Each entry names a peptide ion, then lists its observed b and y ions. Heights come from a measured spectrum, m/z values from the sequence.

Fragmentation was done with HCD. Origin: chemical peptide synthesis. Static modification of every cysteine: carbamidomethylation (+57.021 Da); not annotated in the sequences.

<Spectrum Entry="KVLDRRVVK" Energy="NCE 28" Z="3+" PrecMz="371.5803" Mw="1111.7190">
<moz>147.113 329.230 386.743 434.280 443.285 456.282 483.814 492.819</moz>
<relInt>2 19 2 3 31 2 11 100</relInt>
<ann>"y1" "y5(2+)" "y6(2+)" "b7(2+)" "y7(2+)" "b4" "b8(2+)" "y8(2+)"</ann>
</Spectrum>

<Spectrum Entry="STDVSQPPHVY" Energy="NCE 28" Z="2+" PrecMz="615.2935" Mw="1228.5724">
<moz>182.081 189.087 304.114 403.182 418.208 490.214 515.261 612.314 618.273 740.373 827.405 926.473 1041.500</moz>
<relInt>1 14 39 12 6 5 5 100 3 5 48 12 28</relInt>
<ann>"y1" "b2" "b3" "b4" "y3" "b5" "y4" "y5" "b6" "y6" "y7" "y8" "y9"</ann>
</Spectrum>

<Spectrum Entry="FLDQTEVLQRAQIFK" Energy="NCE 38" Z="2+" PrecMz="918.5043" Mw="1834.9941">
<moz>147.113 261.160 294.181 376.187 407.265 504.245 535.324 605.293 606.361 666.885 730.915 762.462 833.404 890.521 1003.605 1102.673 1231.716 1301.685 1332.763 1460.822 1542.828 1575.849</moz>
<relInt>64 93 100 57 18 10 7 6 13 5 5 35 6 37 78 65 68 10 64 18 7 32</relInt>
<ann>"y1" "b2" "y2" "b3" "y3" "b4" "y4" "b5" "y5" "y11(2+)" "y12(2+)" "y6" "b7" "y7" "y8" "y9" "y10" "b11" "y11" "y12" "b13" "y13"</ann>
</Spectrum>

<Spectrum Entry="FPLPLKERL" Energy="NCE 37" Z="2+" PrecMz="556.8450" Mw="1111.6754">
<moz>132.102 245.128 288.203 358.213 378.242 417.246 434.784 483.311 545.341 658.425 755.477 868.561 965.614</moz>
<relInt>4 24 5 4 23 5 2 2 15 13 100 21 9</relInt>
<ann>"y1" "b2" "y2" "b3" "y6(2+)" "y3" "y7(2+)" "y8(2+)" "y4" "y5" "y6" "y7" "y8"</ann>
</Spectrum>

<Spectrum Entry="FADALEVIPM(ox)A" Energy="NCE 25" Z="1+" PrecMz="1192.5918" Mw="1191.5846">
<moz>237.090 334.143 405.177 447.227 518.261 546.296 647.304 675.338 746.372 788.422 859.456 956.509 1103.544</moz>
<relInt>2 65 4 24 13 4 29 6 100 8 57 1 1</relInt>
<ann>"y2" "y3" "b4" "y4" "b5" "y5" "b6" "y6" "b7" "y7" "b8" "b9" "b10"</ann>
</Spectrum>

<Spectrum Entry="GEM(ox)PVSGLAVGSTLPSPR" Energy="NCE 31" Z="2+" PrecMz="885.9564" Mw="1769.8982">
<moz>175.119 187.071 272.172 334.107 359.204 431.159 456.257 457.259 530.228 569.341 617.260 670.388 719.407 757.420 787.365 792.924 814.442 858.403 913.510 957.471 984.547 1097.631 1154.653 1241.685 1340.753 1437.806</moz>
<relInt>4 17 10 51 2 4 51 4 12 11 4 10 29 15 4 9 93 18 65 4 71 21 54 100 11 74</relInt>
<ann>"y1" "b2" "y2" "b3" "y3" "b4" "y4" "y9(2+)" "b5" "y5" "b6" "y6" "y15(2+)" "y7" "b8" "y16(2+)" "y8" "b9" "y9" "b10" "y10" "y11" "y12" "y13" "y14" "y15"</ann>
</Spectrum>

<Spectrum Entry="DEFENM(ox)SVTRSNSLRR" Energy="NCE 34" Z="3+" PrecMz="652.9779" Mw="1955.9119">
<moz>175.119 245.077 266.172 366.709 392.145 444.760 495.284 521.188 531.336 544.818 588.334 645.379 661.852 718.873 732.411 783.394 856.928</moz>
<relInt>84 100 4 1 14 6 10 6 3 7 20 1 10 17 3 17 13</relInt>
<ann>"y1" "b2" "y4(2+)" "y6(2+)" "b3" "y7(2+)" "y8(2+)" "b4" "y4" "y9(2+)" "y10(2+)" "y5" "y11(2+)" "y12(2+)" "y6" "y13(2+)" "y14(2+)"</ann>
</Spectrum>

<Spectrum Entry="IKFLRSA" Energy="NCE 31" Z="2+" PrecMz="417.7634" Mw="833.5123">
<moz>177.087 242.186 333.188 361.221 389.255 446.272 593.341 721.436</moz>
<relInt>1 3 3 14 2 14 100 23</relInt>
<ann>"y2" "b2" "y3" "y6(2+)" "b3" "y4" "y5" "y6"</ann>
</Spectrum>

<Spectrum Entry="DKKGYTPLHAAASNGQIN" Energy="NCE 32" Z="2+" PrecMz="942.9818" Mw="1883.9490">
<moz>133.061 244.129 246.145 372.224 374.203 429.246 431.225 545.268 556.298 591.817 592.309 627.336 632.300 670.852 693.357 727.873 756.384 790.409 820.413 845.411 876.955 885.468 903.493 982.470 1040.552 1095.554 1111.589 1182.627 1192.607 1253.664 1293.655 1340.696 1454.739 1511.760 1513.739 1639.819</moz>
<relInt>17 17 25 14 2 7 3 3 5 8 13 8 3 6 33 15 32 3 100 6 51 10 15 13 26 3 23 18 17 16 4 7 10 6 8 9</relInt>
<ann>"y1" "b2" "y2" "b3" "y3" "b4" "y4" "y5" "b10(2+)" "b11(2+)" "b5" "b12(2+)" "y6" "b13(2+)" "b6" "b14(2+)" "b15(2+)" "b7" "b16(2+)" "y9" "b17(2+)" "y17(2+)" "b8" "y10" "b9" "y11" "b10" "b11" "y12" "b12" "y13" "b13" "b14" "b15" "y15" "b16"</ann>
</Spectrum>

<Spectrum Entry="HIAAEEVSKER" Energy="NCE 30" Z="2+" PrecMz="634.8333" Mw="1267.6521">
<moz>175.119 251.150 322.187 393.224 519.289 566.304 618.357 651.310 747.400 750.378 876.442 947.479 1018.516 1131.600</moz>
<relInt>5 44 4 3 1 8 4 1 5 1 7 13 100 15</relInt>
<ann>"y1" "b2" "b3" "b4" "y4" "y10(2+)" "y5" "b6" "y6" "b7" "y7" "y8" "y9" "y10"</ann>
</Spectrum>

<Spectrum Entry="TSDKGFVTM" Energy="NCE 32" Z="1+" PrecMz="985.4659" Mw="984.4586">
<moz>189.087 251.106 304.114 432.209 489.230 636.299 682.359 735.367 836.415</moz>
<relInt>13 13 22 26 57 100 22 87 21</relInt>
<ann>"b2" "y2" "b3" "b4" "b5" "b6" "y6" "b7" "b8"</ann>
</Spectrum>

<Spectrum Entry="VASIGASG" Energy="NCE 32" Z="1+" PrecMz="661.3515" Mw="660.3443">
<moz>163.071 171.113 234.108 258.145 291.130 371.229 404.214 428.250 491.246 499.287 586.320</moz>
<relInt>24 37 7 100 18 3 23 14 12 8 2</relInt>
<ann>"y2" "b2" "y3" "b3" "y4" "b4" "y5" "b5" "y6" "b6" "b7"</ann>
</Spectrum>

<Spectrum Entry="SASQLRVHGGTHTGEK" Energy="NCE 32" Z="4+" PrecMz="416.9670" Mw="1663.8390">
<moz>147.113 159.076 246.108 276.155 286.145 333.177 336.669 365.180 393.539 393.691 411.215 431.234 434.225 440.243 444.897 462.220 468.754 473.920 497.265 502.931 506.918 511.754 526.610 547.789 571.283 589.805 616.318 643.352 646.347 666.842 672.331 710.376 729.353 753.892 759.874 786.374 923.433 936.501</moz>
<relInt>32 64 3 6 6 23 2 2 3 12 4 14 39 1 3 16 3 14 34 100 5 3 24 1 12 12 12 3 52 8 11 11 10 8 1 36 3 6</relInt>
<ann>"y1" "b2" "b3" "y2" "y5(2+)" "y3" "y6(2+)" "y7(2+)" "y11(3+)" "y8(2+)" "b12(3+)" "y12(3+)" "y4" "b8(2+)" "b13(3+)" "y9(2+)" "b9(2+)" "y13(3+)" "b10(2+)" "y14(3+)" "b15(3+)" "y10(2+)" "y15(3+)" "b11(2+)" "y5" "y11(2+)" "b12(2+)" "b6" "y12(2+)" "b13(2+)" "y6" "y13(2+)" "y7" "y14(2+)" "b15(2+)" "y8" "y9" "b9"</ann>
</Spectrum>

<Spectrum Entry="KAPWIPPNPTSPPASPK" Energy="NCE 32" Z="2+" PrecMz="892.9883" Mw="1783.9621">
<moz>147.113 200.139 244.166 331.198 483.271 499.287 546.788 595.322 596.355 683.372 693.408 793.422 881.473 995.516 1092.568 1189.621 1302.705 1541.811</moz>
<relInt>2 1 12 4 3 2 2 37 49 5 1 3 13 5 9 100 4 1</relInt>
<ann>"y1" "b2" "y2" "y3" "b4" "y5" "y11(2+)" "b11(2+)" "b5" "y7" "b6" "y15(2+)" "y9" "y10" "y11" "y12" "y13" "b15"</ann>
</Spectrum>